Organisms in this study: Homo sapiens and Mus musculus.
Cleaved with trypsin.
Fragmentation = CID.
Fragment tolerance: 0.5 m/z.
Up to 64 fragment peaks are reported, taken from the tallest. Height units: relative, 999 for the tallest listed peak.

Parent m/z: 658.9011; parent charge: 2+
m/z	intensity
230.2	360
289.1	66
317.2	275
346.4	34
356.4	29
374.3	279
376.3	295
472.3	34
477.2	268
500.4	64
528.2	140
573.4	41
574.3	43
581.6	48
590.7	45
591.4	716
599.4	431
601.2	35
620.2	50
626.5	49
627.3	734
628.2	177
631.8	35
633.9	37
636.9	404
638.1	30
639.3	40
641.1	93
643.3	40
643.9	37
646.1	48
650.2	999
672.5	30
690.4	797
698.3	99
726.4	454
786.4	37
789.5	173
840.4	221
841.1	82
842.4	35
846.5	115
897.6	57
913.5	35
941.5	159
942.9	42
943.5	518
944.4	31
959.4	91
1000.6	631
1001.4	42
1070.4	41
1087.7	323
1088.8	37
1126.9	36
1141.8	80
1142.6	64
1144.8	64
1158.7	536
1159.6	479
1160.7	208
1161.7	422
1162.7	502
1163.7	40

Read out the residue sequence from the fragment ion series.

The neutral mass is 1315.788 Da for the 2+ precursor at m/z 658.9011.

Here is the y series, read from the C-terminus and starting from water plus a proton (19.018):
y1 376.3: +357.3 = K(+229.16)
y2 477.2: +100.9 = T
y3 591.4: +114.2 = N
y4 690.4: +99.0 = V
y5 789.5: +99.1 = V
y6 846.5: +57.0 = G
y7 943.5: +97.0 = P
y8 1000.6: +57.1 = G
Intact peptide (MH+) less the final y ion: 316.2 = S with the terminal +229.16

In the b series, reading runs from the N-terminus and begins at a proton (1.007):
b1 317.2: +316.2 = S with the terminal +229.16
b2 374.3: +57.1 = G
b4 528.2: +153.9 = a gap consistent with G + P
b5 627.3: +99.1 = V
b6 726.4: +99.1 = V
b7 840.4: +114.0 = N
b8 941.5: +101.1 = T
Gap between the last b ion and the whole peptide (MH+, less water): 357.3 = K(+229.16)

Record: peptide [TMT6plex]-SGPGVVNTK[TMT6plex], matched; mass 1315.787 Da, calculated.

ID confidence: 0.99
Peak identities: 376.3 = y1, 477.2 = y2, 591.4 = y3, 690.4 = y4, 789.5 = y5, 846.5 = y6, 943.5 = y7, 472.3 = y7^2, 1000.6 = y8, 317.2 = b1, 374.3 = b2, 528.2 = b4, 627.3 = b5, 726.4 = b6, 840.4 = b7, 941.5 = b8, 573.4 = y3-H2O, 574.3 = y3-NH3, 672.5 = y4-H2O, 289.1 = a1, 913.5 = a8, 650.2 = precursor-H2O^2, 628.2 = b5 isotope, 944.4 = y7 isotope, 1001.4 = y8 isotope